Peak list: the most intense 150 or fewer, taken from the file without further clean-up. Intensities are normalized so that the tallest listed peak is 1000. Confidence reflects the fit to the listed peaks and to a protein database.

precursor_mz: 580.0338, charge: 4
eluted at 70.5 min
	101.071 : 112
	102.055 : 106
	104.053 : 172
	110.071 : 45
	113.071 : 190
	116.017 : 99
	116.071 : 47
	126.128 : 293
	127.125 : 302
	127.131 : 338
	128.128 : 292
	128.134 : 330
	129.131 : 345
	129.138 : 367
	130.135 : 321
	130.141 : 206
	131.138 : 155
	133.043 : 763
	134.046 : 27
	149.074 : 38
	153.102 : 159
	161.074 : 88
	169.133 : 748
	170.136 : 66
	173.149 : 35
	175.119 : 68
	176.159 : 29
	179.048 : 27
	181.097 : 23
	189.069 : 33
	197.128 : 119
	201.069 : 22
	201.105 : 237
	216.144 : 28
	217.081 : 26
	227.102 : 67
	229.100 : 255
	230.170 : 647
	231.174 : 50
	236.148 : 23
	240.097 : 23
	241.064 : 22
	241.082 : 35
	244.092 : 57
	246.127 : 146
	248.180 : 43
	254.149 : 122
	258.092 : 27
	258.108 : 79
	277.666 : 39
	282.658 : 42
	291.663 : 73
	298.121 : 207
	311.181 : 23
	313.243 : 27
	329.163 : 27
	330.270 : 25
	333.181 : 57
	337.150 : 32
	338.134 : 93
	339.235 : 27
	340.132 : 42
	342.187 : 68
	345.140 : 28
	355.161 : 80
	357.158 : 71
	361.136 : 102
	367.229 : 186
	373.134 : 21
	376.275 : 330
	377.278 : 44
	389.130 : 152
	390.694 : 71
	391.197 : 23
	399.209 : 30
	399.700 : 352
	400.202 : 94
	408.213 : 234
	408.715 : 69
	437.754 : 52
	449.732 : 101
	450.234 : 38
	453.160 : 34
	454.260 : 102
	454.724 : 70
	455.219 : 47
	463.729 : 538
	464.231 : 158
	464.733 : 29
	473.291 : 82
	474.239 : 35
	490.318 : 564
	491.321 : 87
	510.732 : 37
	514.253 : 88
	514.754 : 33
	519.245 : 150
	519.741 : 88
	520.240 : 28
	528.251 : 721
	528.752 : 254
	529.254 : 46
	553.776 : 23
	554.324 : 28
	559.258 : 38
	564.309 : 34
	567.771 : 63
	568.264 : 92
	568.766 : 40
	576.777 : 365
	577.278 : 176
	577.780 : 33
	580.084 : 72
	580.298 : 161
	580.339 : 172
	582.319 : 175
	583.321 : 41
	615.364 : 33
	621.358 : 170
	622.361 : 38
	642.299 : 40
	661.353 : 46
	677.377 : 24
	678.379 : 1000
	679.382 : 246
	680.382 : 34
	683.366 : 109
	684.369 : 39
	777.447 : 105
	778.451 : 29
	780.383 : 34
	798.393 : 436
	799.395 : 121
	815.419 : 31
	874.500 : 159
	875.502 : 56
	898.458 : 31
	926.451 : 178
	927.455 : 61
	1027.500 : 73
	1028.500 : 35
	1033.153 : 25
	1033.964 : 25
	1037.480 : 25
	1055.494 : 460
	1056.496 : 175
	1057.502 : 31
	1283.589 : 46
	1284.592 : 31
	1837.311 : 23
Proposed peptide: (+229.16)-HSQTDQEPMC(+57.02)PVGMNK(+229.16)
Probability: 99%
Next best: n/a
Chemical formula: C90[13C]8H159N25[15N]2O31S3 | Calculated mass: 2316.1067 Da | Precursor error: -0.2 ppm | Explained intensity: 85% | Source protein: Collagen alpha-2(IV) chain (Col4a2, P08122) | Taxon: Mus musculus | Observed mass: 2316.106 Da
Peak identities: {"101.071": "immonium Q", "102.055": "immonium E", "104.053": "immonium M", "110.071": "immonium H", "126.128": "reporter ion", "127.125": "reporter ion", "127.131": "reporter ion", "128.128": "reporter ion", "128.134": "reporter ion", "129.131": "reporter ion", "129.138": "reporter ion", "130.135": "reporter ion", "130.141": "reporter ion", "131.138": "reporter ion", "133.043": "immonium C(cam)", "134.046": "immonium C(cam) iso1", "161.074": "internal GM-CO", "169.133": "internal PV-CO", "170.136": "internal PV-CO iso1", "189.069": "internal GM", "197.128": "internal PV", "201.105": "internal PM-CO", "217.081": "internal TD", "227.102": "internal EP", "229.100": "internal PM", "230.170": "tag ion", "231.174": "tag ion iso1", "240.097": "internal QE-H2O", "244.092": "internal DQ", "254.149": "internal PVG", "258.092": "internal C(+57.02)P", "258.108": "internal QE", "282.658": "b3-H2O(2+)", "291.663": "b3(2+)", "311.181": "y3(2+)", "333.181": "b4-H2O(2+)", "337.150": "internal QEP-H2O", "339.235": "a1", "342.187": "b4(2+)", "345.140": "internal QTD", "355.161": "internal QEP", "357.158": "internal C(+57.02)PV", "367.229": "b1", "373.134": "internal DQE", "376.275": "y1", "377.278": "y1 iso1", "389.130": "internal PMC(+57.02)", "390.694": "b5-H2O(2+)", "391.197": "b5-H2O(2+) iso1", "399.700": "b5(2+)", "400.202": "b5(2+) iso1", "437.754": "y6(2+)", "454.260": "b2", "454.724": "b6-H2O(2+)", "455.219": "b6-NH3(2+)", "463.729": "b6(2+)", "464.231": "b6(2+) iso1", "464.733": "b6(2+) iso2", "473.291": "y2-NH3", "490.318": "y2", "491.321": "y2 iso1", "519.245": "b7-H2O(2+)", "519.741": "b7-NH3(2+)", "520.240": "b7-NH3(2+) iso1", "528.251": "b7(2+)", "528.752": "b7(2+) iso1", "529.254": "b7(2+) iso2", "554.324": "a3", "564.309": "b3-H2O", "567.771": "b8-H2O(2+)", "568.264": "b8-NH3(2+)", "568.766": "b8-NH3(2+) iso1", "576.777": "b8(2+)", "577.278": "b8(2+) iso1", "577.780": "b8(2+) iso2", "582.319": "b3", "583.321": "b3 iso1", "621.358": "y3", "622.361": "y3 iso1", "642.299": "b9(2+)", "661.353": "y4-NH3", "678.379": "y4", "679.382": "y4 iso1", "680.382": "y4 iso2", "683.366": "b4", "684.369": "b4 iso1", "777.447": "y5", "778.451": "y5 iso1", "780.383": "b5-H2O", "798.393": "b5", "799.395": "b5 iso1", "874.500": "y6", "875.502": "y6 iso1", "898.458": "a6", "926.451": "b6", "927.455": "b6 iso1", "1027.500": "a7", "1028.500": "a7 iso1", "1037.480": "b7-H2O", "1055.494": "b7", "1056.496": "b7 iso1", "1057.502": "b7 iso2", "1283.589": "b9", "1284.592": "b9 iso1"}

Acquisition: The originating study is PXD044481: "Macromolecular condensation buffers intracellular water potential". The origin of the sample is Mus musculus. The sample: material: primary lung fibroblasts; tmt channels: control, hypoosmotic, hyperosmotic, low temperature, high temperature (duplicates) mixed in one run. The sample was digested using trypsin. Instrument: Q Exactive (fragmentation by HCD).